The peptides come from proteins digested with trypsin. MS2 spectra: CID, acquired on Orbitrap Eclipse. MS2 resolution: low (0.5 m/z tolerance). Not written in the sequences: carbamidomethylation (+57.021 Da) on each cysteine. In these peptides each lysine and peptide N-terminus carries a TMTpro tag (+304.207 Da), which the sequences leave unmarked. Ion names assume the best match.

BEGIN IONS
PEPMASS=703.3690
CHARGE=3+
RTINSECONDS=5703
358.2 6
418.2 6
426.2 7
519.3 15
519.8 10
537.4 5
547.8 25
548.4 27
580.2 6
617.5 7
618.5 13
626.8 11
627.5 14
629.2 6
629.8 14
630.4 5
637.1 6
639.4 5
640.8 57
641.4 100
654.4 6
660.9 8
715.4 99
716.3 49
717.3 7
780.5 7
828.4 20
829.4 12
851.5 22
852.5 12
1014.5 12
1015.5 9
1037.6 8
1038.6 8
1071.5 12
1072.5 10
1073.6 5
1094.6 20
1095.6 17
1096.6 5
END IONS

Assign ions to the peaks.
y7 (715.4) | b8++ (640.8) | y7 iso1 (716.3) | b7++ (547.8) | b5 (851.5) | b7 (1094.6) | y8 (828.4) | b7 iso1 (1095.6) | b6++ (519.3) | y6 (618.5) | y8 iso1 (829.4) | b5 iso1 (852.5) | y10 (1071.5) | y9 (1014.5) | y10 iso1 (1072.5) | y9 iso1 (1015.5) | b6 (1037.6) | b5++ (426.2) | b4 (780.5) | b3 (617.5) | y11++ (629.2) | y4 (418.2) | y7++ (358.2)

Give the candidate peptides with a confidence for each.
QALYAWGWLPAEGADR - high, 99%